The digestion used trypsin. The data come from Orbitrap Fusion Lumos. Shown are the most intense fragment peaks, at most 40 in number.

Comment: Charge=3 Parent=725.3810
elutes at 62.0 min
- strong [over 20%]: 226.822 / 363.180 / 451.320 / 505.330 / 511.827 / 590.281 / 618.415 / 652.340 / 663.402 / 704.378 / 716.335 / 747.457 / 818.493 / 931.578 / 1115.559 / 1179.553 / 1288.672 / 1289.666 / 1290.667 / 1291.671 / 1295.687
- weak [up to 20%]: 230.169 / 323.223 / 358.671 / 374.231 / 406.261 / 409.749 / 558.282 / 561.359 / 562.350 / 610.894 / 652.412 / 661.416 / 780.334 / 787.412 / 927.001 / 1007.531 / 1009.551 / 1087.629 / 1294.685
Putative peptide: (tmtpro)-TVLEALPAASHPM(ox)DVM(ox)R
Chance of being right: 99%
Modifications: a TMTpro tag on the N-terminus, oxidation on M13 and oxidation on M16; Formula: C87[13C]7H157N23[15N]2O29S2; Measured neutral mass: 2173.121 Da
Fragment matches:
y6 780.334
b1 406.261
b2 505.330
b3 618.415
b4 747.457
b5 818.493
b6 931.578
b15²⁺ 927.001
y6-CH4SO 716.335
y11-CH4SO 1179.553
Likely interfering peptide: (tmtpro)-GTVTPIVDMGR, 2+, precursor 725.41. Ions: y3 363.180, b3 562.350, b4 663.402, y7 787.412, b8 1087.629